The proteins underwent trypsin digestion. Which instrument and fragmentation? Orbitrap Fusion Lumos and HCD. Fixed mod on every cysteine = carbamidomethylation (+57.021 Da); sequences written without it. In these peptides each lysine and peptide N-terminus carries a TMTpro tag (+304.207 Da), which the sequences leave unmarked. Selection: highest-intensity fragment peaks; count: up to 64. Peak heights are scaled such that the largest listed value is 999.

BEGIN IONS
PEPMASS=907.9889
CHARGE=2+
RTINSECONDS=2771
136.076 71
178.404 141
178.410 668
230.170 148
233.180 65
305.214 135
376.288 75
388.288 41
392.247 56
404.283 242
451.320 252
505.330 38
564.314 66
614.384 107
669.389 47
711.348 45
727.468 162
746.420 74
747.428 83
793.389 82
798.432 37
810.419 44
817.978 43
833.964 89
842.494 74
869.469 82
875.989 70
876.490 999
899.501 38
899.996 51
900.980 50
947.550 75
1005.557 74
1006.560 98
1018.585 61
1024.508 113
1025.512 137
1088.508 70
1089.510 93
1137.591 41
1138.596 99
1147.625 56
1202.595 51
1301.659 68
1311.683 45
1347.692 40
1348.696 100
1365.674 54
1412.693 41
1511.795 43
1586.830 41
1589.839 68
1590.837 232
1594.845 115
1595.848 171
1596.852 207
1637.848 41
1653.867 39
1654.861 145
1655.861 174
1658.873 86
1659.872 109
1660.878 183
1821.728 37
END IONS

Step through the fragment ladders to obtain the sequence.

A neutral mass of 1813.963 Da follows from the precursor at m/z 907.9889 with charge 2+.

y ions, from the C-terminus, starting at water plus a proton (19.018):
y1 451.320: +432.302 = K(+304.21)
y2 614.384: +163.064 = Y
y3 727.468: +113.084 = L/I
y4 842.494: +115.026 = D
y5 1005.557: +163.063 = Y
Remaining mass between the last y ion and MH+: 809.41 = an open gap

b series, N-terminal residue first, counted from a proton (1.007):
b1 404.283: +403.276 = V with the terminal +304.21
b2 564.314: +160.031 = C(+57.02)
b3 711.348: +147.034 = M(+15.99)
b4 810.419: +99.071 = V
b6 1088.508: +278.089 = a mass that would fit D + Y, or F + M, or M + M(+15.99)
How far from the last b ion to MH+ minus water? 708.45 = an open gap

VCM[Oxidation]VYDLYK, calculated mass 1813.960 Da, is the peptide that was matched. Caveat: nothing in these steps tells L from I.

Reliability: 0.99
Fragment assignments: 136.076 is Y immonium, 305.214 is whole tag, 376.288 is a1, 404.283 is b1, 451.320 is y1, 564.314 is b2, 614.384 is y2, 711.348 is b3, 727.468 is y3, 746.420 is b4-CH4SO, 810.419 is b4, 842.494 is y4, 875.989 is precursor-CH4SO^2, 1005.557 is y5, 1024.508 is b6-CH4SO, 1025.512 is b6-CH4SO iso1, 1088.508 is b6, 1089.510 is b6 iso1, 1137.591 is b7-CH4SO, 1347.692 is y8-CH4SO